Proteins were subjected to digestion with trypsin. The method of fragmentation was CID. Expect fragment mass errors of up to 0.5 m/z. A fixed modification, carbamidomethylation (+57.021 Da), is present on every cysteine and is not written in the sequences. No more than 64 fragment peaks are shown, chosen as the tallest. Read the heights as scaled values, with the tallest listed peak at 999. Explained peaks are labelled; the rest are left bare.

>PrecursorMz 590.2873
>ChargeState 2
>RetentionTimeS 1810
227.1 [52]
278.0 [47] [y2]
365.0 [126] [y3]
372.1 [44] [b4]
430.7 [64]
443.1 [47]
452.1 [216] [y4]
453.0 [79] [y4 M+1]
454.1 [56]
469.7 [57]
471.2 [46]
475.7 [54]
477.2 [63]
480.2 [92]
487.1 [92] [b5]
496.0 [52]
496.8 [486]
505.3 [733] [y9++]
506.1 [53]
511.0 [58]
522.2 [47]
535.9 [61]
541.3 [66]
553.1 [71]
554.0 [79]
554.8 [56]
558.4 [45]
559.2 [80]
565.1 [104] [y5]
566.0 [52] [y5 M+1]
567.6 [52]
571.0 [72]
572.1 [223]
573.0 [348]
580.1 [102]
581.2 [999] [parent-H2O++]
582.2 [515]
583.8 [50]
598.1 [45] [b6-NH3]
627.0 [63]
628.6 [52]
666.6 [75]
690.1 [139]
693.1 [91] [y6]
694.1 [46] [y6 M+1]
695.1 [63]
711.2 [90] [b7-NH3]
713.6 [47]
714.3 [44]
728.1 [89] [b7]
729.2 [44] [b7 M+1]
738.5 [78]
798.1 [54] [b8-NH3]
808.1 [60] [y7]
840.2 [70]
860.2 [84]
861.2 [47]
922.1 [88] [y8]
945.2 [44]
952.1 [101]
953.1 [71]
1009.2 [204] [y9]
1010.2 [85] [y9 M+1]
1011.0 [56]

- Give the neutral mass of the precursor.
  1178.560 Da, found by subtracting 1.00728 from the m/z and multiplying the difference by 2.

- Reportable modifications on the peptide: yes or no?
  No.

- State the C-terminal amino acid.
  K = lysine.

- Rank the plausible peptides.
  GLSNDQISSMK, 99%

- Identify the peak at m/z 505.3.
  The signal at m/z 505.3 is annotated y9++: the last 9 residues (SNDQISSMK), charge 2+.